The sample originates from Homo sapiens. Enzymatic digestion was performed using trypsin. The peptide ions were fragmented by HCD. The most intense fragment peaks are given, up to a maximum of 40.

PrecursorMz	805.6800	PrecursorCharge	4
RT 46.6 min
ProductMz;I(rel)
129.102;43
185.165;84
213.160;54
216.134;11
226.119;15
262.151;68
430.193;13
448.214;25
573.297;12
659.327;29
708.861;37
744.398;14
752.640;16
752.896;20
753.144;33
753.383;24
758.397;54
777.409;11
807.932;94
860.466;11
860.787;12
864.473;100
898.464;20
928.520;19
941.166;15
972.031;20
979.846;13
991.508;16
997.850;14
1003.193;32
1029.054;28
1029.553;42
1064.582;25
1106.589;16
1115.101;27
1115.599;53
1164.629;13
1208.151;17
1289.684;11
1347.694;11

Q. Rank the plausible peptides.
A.
- IVADKDYSVTANSKIVVVTAGVRQQEGESR, secure

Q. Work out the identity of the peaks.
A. y_2 at 262.15, y_4 at 448.21, y_12^2 at 659.33, y_13^2 at 708.86, y_14^2 at 758.40, y_15^2 at 807.93, y_16^2 at 864.47, y_17^2 at 928.52, y_18^2 at 972.03, y_19^2 at 1029.05, y_20^2 at 1064.58, y_21^2 at 1115.10, y_22^2 at 1164.63, y_23^2 at 1208.15, y_24^2 at 1289.68, y_25^3 at 898.46, y_26^3 at 941.17, y_28^3 at 1003.19, y_28^4 at 752.64, y_29^4 at 777.41, b_2 at 213.16, b_9 at 991.51, y_21-NH3^2 at 1106.59, b_20-NH3^2 at 1029.55, a_2 at 185.17, internal SK at 216.13, internal ADKD at 430.19, y_28^4+i at 752.90, y_28^4+2i at 753.14, y_21^2+i at 1115.60